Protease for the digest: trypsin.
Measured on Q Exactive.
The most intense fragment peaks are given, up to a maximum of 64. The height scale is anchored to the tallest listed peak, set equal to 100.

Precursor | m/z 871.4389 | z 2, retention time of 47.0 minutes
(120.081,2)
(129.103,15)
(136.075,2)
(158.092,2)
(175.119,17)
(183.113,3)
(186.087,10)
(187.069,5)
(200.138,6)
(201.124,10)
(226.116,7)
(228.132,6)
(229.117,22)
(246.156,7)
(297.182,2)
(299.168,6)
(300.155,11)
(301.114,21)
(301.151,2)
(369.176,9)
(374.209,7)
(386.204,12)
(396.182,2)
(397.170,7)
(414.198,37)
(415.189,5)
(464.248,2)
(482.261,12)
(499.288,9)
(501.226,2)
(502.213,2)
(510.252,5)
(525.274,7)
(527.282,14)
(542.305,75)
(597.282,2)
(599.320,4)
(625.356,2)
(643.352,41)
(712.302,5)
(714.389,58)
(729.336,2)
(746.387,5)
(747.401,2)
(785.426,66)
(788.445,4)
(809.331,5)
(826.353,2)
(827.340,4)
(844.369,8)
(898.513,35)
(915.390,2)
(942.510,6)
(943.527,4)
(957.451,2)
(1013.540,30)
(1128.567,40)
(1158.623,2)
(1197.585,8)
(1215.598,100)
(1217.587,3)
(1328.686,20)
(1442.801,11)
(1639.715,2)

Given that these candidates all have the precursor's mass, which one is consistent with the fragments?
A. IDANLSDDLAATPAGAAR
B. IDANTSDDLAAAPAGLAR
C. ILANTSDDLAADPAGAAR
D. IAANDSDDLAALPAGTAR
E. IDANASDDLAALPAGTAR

Choice A (IDANLSDDLAATPAGAAR). Matched b and y ions: 18 for A, 6 for B, 4 for C, 3 for D and 7 for E.

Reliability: 99%
Explained peaks: y1 (175.119) | y2 (246.156) | y6 (542.305) | y7 (643.352) | y8 (714.389) | y9 (785.426) | y10 (898.513) | y11 (1013.540) | y12 (1128.567) | y13 (1215.598) | y14 (1328.686) | b2 (229.117) | b3 (300.155) | b4 (414.198) | b5 (527.282) | b7 (729.336) | b8 (844.369) | b9 (957.451) | y1-NH3 (158.092) | y6-NH3 (525.274) | y13-H2O (1197.585) | b4-NH3 (397.170) | b5-NH3 (510.252) | b6-NH3 (597.282) | b8-H2O (826.353) | b8-NH3 (827.340) | a2 (201.124) | a4 (386.204) | a5 (499.288) | internal AN (186.087) | internal DA (187.069) | internal PAG (226.116) | internal DAN (301.114)